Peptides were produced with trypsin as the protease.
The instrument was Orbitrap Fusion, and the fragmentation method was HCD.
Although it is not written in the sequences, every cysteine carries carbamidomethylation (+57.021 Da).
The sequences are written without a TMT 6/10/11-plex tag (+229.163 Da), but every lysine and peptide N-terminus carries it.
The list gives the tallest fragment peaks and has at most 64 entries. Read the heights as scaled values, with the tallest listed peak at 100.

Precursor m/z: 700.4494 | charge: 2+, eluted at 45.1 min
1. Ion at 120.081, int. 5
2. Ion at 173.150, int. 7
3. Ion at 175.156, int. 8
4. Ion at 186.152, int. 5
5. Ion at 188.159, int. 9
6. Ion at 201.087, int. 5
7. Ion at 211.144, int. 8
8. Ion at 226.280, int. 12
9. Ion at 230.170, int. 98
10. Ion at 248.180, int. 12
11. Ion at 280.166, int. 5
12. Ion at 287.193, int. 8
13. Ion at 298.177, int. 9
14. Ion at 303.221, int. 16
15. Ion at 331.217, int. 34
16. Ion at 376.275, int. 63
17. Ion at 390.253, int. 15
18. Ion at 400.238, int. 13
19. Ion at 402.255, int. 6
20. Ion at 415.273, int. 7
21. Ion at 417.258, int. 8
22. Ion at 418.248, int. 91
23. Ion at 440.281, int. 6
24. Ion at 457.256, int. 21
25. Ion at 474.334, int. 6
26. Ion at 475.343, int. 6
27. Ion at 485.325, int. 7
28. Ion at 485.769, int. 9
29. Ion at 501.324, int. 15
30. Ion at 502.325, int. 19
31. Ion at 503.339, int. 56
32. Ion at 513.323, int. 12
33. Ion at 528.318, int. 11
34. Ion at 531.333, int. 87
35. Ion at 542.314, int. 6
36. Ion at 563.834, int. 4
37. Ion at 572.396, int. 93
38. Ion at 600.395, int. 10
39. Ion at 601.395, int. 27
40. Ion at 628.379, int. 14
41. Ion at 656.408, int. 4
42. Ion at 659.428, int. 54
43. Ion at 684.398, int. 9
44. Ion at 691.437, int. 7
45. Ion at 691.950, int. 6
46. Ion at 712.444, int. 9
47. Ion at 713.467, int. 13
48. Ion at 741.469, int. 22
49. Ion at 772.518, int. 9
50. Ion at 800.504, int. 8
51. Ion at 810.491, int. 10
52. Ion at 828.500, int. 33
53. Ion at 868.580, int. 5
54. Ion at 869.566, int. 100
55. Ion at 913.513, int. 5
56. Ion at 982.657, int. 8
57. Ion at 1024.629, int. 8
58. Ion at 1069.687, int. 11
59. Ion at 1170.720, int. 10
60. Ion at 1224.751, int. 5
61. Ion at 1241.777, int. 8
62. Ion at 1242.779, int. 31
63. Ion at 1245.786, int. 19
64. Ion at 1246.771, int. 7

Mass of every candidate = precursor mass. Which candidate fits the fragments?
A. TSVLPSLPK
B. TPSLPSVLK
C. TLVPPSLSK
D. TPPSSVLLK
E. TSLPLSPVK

TSLPLSPVK, choice E. The b and y ions that match come to 6 for A, 6 for B, 4 for C, 4 for D and 14 for E.

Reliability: 0.99
Fragment matches: {"211.144": "int. LP", "230.170": "tag ion", "280.166": "int. SLP-H2O", "298.177": "int. SLP", "303.221": "a1", "331.217": "b1", "376.275": "y1", "390.253": "a2", "400.238": "b2-H2O", "418.248": "b2", "475.343": "y2", "503.339": "a3", "513.323": "b3-H2O", "531.333": "b3", "572.396": "y3", "659.428": "y4", "691.437": "parent-H2O^2", "741.469": "b5", "772.518": "y5", "800.504": "a6", "810.491": "b6-H2O", "828.500": "b6", "869.566": "y6", "982.657": "y7", "1024.629": "b8", "1069.687": "y8"}